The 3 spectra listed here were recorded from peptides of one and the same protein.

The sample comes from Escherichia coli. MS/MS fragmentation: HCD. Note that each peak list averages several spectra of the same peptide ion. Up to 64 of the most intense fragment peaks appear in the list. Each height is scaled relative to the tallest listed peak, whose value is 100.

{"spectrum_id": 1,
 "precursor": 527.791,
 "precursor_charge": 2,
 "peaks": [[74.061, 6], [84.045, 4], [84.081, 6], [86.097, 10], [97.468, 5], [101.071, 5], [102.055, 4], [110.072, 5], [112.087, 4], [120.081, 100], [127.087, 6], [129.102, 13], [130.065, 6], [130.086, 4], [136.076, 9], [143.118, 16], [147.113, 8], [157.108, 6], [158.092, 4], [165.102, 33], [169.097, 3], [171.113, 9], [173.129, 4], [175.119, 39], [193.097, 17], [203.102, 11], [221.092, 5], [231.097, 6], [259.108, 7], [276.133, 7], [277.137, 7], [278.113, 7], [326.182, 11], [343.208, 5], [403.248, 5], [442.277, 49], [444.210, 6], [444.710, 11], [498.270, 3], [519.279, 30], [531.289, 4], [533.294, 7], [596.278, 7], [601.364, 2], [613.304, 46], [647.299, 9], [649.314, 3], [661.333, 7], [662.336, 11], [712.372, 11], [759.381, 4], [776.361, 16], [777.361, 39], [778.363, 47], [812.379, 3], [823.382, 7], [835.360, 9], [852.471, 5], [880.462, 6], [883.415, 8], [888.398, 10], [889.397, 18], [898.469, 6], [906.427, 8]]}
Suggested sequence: RNNIDVPAR
Assignment confidence: confident
Peak assignments: immonium L/I at 86.097, immonium R-17 at 112.087, y1-18 at 157.108, y1-17 at 158.092, y1 at 175.119, y3-17 at 326.182, y3 at 343.208, y4 at 442.277, precursor-17^2 at 519.279, b5-17 at 596.278, b5 at 613.304, b6 at 712.372, a8 at 852.471, b8 at 880.462, y8 at 898.469

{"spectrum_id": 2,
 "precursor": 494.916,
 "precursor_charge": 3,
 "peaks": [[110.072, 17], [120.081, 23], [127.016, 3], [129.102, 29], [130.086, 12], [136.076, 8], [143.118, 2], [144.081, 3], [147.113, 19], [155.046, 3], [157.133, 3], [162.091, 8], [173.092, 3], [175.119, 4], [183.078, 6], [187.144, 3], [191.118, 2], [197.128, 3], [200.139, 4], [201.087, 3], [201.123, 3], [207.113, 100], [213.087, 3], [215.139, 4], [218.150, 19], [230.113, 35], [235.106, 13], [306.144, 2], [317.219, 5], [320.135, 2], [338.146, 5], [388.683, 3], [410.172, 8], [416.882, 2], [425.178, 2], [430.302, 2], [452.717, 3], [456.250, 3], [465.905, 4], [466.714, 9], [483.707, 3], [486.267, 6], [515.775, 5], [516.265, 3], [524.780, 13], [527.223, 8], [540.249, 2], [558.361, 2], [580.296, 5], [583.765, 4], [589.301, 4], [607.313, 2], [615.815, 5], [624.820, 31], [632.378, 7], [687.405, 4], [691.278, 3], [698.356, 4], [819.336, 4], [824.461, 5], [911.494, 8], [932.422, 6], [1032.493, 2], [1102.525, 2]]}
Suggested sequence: SFAEHSHEQLVAK
Assignment confidence: confident
Peak assignments: immonium H at 110.072, immonium F at 120.081, y1-18 at 129.102, y1-17 at 130.086, y1 at 147.113, AE-28 internal at 173.092, AE-18 internal at 183.078, y2-18 at 200.139, AE internal at 201.087, y2-17 at 201.123, a2 at 207.113, y2 at 218.150, b2 at 235.106, b3 at 306.144, y3 at 317.219, AEH-18 internal at 320.135, AEH internal at 338.146, y11^3 at 416.882, AEHS internal at 425.178, y4 at 430.302, y8^2 at 456.250, y12^3 at 465.905, y9-18^2 at 515.775, y9-17^2 at 516.265, y9^2 at 524.780, b9^2 at 527.223, y5 at 558.361, y10-18^2 at 580.296, b10^2 at 583.765, y10^2 at 589.301, y11-18^2 at 615.815, y11^2 at 624.820, y6 at 687.405, y12^2 at 698.356, y7 at 824.461, y8 at 911.494

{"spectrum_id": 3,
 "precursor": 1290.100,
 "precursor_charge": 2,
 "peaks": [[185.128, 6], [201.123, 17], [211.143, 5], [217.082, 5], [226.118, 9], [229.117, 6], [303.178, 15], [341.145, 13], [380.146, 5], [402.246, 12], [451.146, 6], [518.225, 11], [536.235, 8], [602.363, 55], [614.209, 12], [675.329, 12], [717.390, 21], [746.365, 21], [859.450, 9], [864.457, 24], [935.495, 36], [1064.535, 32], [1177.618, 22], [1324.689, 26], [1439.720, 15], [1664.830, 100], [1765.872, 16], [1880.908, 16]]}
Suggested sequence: SLYGDYDTPQDFLEAFDSLVQR
Assignment confidence: confident
Peak assignments: b2 at 201.123, DT internal at 217.082, PQ internal at 226.118, y2 at 303.178, PQD internal at 341.145, YDT internal at 380.146, y3 at 402.246, GDYD internal at 451.146, b5-18 at 518.225, b5 at 536.235, y5 at 602.363, y6 at 717.390, y7 at 864.457, y8 at 935.495, y9 at 1064.535, y10 at 1177.618, y11 at 1324.689, y12 at 1439.720, y14 at 1664.830, y15 at 1765.872, y16 at 1880.908

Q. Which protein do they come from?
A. Type I restriction enzyme EcoKI endonuclease subunit (hsdR, P08956).

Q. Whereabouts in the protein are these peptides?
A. RNNIDVPAR (315-323), SFAEHSHEQLVAK (890-902), SLYGDYDTPQDFLEAFDSLVQR (996-1017).

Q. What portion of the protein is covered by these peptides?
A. Coverage by residue: 44 of 1170 (4%).